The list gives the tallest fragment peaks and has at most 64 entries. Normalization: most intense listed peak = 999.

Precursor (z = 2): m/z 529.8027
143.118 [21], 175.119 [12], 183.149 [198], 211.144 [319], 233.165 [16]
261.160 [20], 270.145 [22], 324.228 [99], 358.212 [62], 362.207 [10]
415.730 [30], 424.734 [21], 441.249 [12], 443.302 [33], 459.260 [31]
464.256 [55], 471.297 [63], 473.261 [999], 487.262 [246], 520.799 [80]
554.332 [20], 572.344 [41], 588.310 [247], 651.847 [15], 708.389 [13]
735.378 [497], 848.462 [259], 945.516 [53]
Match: LPIFTPSQR, 0.99
Modified residues: none | Elemental formula: C49H79N13O13 | Explained intensity: 98% | Residues whose order the peaks leave open: P6-Q8
Marked peaks: 473.261: y(8)++ | 735.378: y(6) | 211.144: b(2) | 848.462: y(7) | 588.310: y(5) | 487.262: y(4) | 183.149: a(2) | 324.228: b(3) | 520.799: precursor-H2O++ | 471.297: b(4) | 358.212: int. PIF | 464.256: y(8)-H2O++ | 945.516: y(8) | 572.344: b(5) | 443.302: a(4) | 459.260: int. PIFT | 415.730: y(7)-H2O++ | 424.734: y(7)++ | 261.160: int. IF | 554.332: b(5)-H2O | 233.165: int. IF-CO | 175.119: y(1) | 362.207: int. IFT

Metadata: Fragmentation used: HCD. No biological sample was used; the peptides were synthesised.